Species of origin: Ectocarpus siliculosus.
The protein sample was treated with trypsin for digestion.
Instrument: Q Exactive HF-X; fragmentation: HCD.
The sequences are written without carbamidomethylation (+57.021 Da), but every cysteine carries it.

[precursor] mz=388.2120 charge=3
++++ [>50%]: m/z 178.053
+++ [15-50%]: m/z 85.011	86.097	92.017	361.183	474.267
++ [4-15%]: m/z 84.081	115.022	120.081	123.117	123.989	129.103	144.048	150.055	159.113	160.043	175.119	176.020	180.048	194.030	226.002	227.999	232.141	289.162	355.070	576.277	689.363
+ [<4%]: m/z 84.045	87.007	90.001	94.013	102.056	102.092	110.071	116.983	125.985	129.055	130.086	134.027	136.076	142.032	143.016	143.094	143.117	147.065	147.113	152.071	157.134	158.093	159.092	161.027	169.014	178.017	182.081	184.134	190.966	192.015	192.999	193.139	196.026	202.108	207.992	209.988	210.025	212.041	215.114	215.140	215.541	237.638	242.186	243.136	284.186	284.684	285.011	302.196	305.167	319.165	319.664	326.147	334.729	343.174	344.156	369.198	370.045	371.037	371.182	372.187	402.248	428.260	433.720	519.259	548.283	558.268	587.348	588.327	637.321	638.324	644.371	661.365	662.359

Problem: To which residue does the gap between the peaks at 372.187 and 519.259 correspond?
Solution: The residue matching the gap of 147.072 is phenylalanine (F), residue mass 147.068.

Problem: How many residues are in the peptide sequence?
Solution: The peptide is 11 residues long.

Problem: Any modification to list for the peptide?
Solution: No, none.

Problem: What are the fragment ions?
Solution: y1 = 175.119; y2 = 232.141; y3 = 361.183; y4 = 474.267; y4²⁺ = 237.638; y5 = 587.348; y6 = 644.371; b4 = 372.187; b5 = 519.259; b6 = 576.277; b7 = 689.363; y1-NH3 = 158.093; y2-NH3 = 215.114; y3-H2O = 343.174; y3-NH3 = 344.156; b6-H2O = 558.268; a6 = 548.283; a7 = 661.365; Imm-E-H2O = 84.045; Imm-K-NH3 = 84.081; Imm-L/I = 86.097; Imm-E = 102.056; Imm-F = 120.081

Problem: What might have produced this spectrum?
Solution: KGGEFGIIEGR 0.99

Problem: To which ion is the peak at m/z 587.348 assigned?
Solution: The peak at m/z 587.348 is the ion y5, which here means the last 5 residues (IIEGR), charge 1+.

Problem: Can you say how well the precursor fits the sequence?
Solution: The mass error is 0.0 ppm, as the calculated m/z is 388.2120.